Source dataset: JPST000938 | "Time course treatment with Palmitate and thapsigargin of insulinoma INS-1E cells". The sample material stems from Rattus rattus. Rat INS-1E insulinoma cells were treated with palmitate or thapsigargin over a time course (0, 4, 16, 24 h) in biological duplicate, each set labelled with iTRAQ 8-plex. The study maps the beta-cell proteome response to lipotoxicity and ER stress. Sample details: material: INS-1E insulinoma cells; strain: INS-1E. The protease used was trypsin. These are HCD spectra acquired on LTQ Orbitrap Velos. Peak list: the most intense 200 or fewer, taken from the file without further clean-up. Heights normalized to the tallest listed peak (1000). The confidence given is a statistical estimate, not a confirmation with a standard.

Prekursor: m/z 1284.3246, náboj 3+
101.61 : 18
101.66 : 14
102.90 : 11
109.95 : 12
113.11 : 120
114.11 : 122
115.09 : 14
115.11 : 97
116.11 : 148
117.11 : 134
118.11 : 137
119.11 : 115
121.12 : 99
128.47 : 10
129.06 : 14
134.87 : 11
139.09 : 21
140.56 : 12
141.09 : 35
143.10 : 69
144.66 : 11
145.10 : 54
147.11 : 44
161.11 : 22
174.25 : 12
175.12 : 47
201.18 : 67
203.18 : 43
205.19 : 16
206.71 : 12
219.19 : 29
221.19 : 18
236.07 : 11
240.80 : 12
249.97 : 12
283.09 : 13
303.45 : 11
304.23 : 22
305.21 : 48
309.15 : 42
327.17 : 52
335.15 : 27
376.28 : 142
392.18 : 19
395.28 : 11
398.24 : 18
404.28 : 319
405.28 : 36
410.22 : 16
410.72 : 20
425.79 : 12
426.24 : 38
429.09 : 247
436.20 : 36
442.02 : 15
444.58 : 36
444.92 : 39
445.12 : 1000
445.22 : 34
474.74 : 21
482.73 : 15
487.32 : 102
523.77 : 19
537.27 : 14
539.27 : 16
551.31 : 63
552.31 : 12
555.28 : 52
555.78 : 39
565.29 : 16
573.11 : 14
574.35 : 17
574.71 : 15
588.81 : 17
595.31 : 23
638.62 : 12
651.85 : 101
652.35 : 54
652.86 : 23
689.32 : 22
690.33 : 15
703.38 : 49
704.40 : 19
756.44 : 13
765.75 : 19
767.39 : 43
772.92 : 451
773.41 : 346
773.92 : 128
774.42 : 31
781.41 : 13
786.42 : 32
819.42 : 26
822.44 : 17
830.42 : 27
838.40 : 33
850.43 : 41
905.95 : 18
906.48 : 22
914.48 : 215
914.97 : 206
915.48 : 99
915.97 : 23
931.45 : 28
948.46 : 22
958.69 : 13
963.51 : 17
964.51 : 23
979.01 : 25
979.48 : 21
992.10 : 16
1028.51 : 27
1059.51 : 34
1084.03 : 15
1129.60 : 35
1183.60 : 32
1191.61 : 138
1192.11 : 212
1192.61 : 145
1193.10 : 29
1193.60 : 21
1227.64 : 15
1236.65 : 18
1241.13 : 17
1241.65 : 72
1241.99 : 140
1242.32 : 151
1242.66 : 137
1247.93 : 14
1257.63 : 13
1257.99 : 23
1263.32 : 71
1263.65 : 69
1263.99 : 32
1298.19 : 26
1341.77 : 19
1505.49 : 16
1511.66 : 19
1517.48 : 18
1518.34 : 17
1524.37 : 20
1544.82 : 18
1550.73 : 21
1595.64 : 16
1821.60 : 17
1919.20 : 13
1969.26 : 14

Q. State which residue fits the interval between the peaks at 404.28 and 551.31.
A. The gap is 147.03, which matches methionine (M) with oxidation, residue mass 147.04.

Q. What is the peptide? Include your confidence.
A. [+304.2054]-VM[+15.9949]SEM[+15.9949]LTELVPTQVEPADLELLQELNRTC[+57.0215]R
Confidence: firm

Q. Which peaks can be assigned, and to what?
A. 113.11 [reporter], 114.11 [reporter], 115.11 [reporter], 116.11 [reporter], 117.11 [reporter], 118.11 [reporter], 119.11 [reporter], 121.12 [reporter], 175.12 [y1+], 305.21 [cleaved tag], 309.15 [internal-PTQ-H2O], 327.17 [internal-PTQ], 335.15 [y2+], 376.28 [a1+], 404.28 [b1+], 405.28 [b1+ isotope], 410.22 [y6++], 426.24 [internal-VPTQ], 436.20 [y3+], 474.74 [y7++], 487.32 [b2-CH4SO+], 551.31 [b2+], 552.31 [b2+ isotope], 555.28 [internal-PTQVE], 574.35 [b3-CH4SO+], 595.31 [y9++], 651.85 [y10++], 652.35 [y10++ isotope], 652.86 [y10++ 2nd isotope], 689.32 [y5-NH3+], 690.33 [y5-NH3+ isotope], 703.38 [b4-CH4SO+], 767.39 [b4+], 772.92 [y12++], 773.41 [y12++ isotope], 773.92 [y12++ 2nd isotope], 774.42 [y12++ 3rd isotope], 819.42 [y6+], 830.42 [y13++], 850.43 [b5-CH4SO+], 905.95 [y15-NH3++], 914.48 [y15++], 914.97 [y15++ isotope], 915.48 [y15++ 2nd isotope], 915.97 [y15++ 3rd isotope], 931.45 [y7-NH3+], 948.46 [y7+], 963.51 [b6-CH4SO+], 979.01 [y16++], 1028.51 [y17++], 1059.51 [y8-NH3+], 1084.03 [y18-NH3++], 1191.61 [y20++], 1192.11 [y20++ isotope], 1192.61 [y20++ 2nd isotope], 1193.10 [y20++ 3rd isotope], 1193.60 [b8-CH4SO+], 1241.13 [y21++], 1257.63 [b8+], 1544.82 [y12+]